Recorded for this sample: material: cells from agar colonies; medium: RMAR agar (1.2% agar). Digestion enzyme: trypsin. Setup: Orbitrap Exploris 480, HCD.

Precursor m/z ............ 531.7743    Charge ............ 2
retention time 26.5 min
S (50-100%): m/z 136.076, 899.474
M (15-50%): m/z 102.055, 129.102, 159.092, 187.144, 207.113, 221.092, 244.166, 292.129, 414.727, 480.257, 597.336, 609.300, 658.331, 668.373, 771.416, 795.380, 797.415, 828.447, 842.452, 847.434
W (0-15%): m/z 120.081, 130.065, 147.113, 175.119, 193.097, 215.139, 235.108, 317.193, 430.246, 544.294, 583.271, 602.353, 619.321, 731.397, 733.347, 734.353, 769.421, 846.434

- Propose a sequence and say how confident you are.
  1. YGALNNWPK | 0.99

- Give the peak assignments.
  129.102 (y1-18) | 136.076 (imm. Y) | 147.113 (y1) | 159.092 (imm. W) | 193.097 (a2) | 221.092 (b2) | 244.166 (y2) | 292.129 (b3) | 430.246 (y3) | 544.294 (y4) | 658.331 (y5) | 771.416 (y6) | 842.452 (y7) | 899.474 (y8)

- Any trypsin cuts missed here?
  No missed sites.

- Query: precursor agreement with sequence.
  Expected m/z 531.7720; deviation +4.3 ppm.

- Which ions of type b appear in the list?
  b2 and b3.